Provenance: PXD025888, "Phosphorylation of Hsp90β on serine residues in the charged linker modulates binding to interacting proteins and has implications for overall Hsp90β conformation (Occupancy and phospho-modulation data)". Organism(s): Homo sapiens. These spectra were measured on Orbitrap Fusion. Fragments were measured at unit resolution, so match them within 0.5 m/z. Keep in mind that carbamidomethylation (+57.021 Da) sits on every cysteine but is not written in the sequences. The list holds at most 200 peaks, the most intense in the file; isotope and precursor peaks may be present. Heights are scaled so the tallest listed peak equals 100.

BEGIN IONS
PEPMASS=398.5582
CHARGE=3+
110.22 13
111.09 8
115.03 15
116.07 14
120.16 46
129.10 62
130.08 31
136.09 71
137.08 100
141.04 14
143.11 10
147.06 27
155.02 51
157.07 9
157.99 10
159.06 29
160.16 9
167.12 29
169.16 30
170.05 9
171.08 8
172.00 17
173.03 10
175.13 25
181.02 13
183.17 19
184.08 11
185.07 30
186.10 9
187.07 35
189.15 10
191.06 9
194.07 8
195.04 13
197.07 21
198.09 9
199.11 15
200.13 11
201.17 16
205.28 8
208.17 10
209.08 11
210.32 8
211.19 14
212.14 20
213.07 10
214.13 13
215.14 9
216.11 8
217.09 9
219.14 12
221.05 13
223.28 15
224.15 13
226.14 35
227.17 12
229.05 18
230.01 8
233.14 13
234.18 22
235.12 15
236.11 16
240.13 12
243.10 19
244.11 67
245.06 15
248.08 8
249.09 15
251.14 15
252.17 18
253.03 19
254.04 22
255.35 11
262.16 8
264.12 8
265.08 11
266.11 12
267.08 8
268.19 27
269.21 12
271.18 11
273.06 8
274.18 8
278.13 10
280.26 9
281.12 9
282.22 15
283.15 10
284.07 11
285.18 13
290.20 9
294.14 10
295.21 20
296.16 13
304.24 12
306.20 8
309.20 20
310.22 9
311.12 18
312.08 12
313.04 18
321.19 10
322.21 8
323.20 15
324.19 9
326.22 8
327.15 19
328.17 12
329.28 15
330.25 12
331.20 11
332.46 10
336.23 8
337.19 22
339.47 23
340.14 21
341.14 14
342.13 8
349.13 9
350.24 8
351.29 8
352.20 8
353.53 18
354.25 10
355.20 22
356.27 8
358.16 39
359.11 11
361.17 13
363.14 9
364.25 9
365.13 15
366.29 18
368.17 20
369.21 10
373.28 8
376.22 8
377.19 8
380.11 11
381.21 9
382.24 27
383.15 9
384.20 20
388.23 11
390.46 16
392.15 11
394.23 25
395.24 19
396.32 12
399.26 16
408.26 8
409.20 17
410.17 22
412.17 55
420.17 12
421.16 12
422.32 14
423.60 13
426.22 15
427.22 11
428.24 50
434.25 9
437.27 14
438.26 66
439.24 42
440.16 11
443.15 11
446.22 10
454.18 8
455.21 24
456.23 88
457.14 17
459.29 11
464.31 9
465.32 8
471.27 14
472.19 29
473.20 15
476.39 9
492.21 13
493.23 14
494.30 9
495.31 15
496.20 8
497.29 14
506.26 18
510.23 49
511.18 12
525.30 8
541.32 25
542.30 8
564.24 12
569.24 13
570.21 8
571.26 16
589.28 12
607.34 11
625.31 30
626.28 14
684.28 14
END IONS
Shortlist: {"R[Label:13C(6)15N(4)]STTLDAGNIK[Label:13C(6)15N(2)]": "99%"}
Formula: C36[13C]12H86N10[15N]6O18; Calculated mass: 1192.6531 Da; Precursor error: -0.2 ppm; Intensity explained: 16%; Bond coverage: 8 of 10; Taxon: Homo sapiens; Order not fixed by the main ion series: R1-T3
Fragment annotation:
ion	m/z
y1-H2O	137.08
y1	155.02
a2	226.14
y2	268.19
b3	355.20
y3	382.24
y3 iso1	383.15
y4	439.24
y4 iso1	440.16
b4	456.23
b4 iso1	457.14
y5	510.23
y5 iso1	511.18
y6	625.31
y6 iso1	626.28
b6	684.28